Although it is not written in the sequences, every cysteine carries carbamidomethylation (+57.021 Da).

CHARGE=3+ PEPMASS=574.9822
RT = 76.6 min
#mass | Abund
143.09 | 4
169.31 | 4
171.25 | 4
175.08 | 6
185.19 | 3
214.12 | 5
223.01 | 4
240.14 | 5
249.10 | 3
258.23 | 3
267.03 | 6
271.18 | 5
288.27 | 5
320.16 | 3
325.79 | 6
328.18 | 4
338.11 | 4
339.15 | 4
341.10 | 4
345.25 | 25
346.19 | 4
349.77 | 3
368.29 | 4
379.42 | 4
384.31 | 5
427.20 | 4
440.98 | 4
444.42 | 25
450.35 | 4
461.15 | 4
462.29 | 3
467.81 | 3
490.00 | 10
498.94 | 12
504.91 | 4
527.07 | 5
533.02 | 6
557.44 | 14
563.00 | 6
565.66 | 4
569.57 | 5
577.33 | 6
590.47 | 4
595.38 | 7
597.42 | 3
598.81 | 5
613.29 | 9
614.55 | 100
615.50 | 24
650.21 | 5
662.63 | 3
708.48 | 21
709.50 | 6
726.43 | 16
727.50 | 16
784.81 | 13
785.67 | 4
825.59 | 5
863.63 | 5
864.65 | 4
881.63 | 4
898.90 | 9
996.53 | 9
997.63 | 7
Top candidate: EHAMGSIVNGLGLVGLR
Match probability: 99%
Calculated mass: 1721.9247 Da
Backbone bonds with an ion: 9 of 16
Protein match: Transketolase (tkt, A0AAX3WE77)
Residues: 434-450
Precursor neutral mass: 1721.925 Da
Stretches of unproven order: E1-S6, N9-G10, L16-R17
Peak identities: 288.27 = y2, 320.16 = b3-H2O, 345.25 = y3, 444.42 = y4, 490.00 = b10-H2O++, 498.94 = b10++, 557.44 = y5, 597.42 = y6-NH3, 613.29 = b6, 614.55 = y6, 615.50 = y6 13C, 708.48 = b7-H2O, 726.43 = b7, 727.50 = y7, 825.59 = b8, 996.53 = b10

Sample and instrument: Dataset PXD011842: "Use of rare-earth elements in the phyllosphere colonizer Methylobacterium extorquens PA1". The sample originates from Methylorubrum extorquens PA1. Experimental condition: strain: PA1; material: bacterial cells. Peptides were produced with trypsin as the protease. The instrument in this experiment was Orbitrap Fusion; ions were fragmented by HCD. The fragment scans are low resolution (about ±0.5 m/z).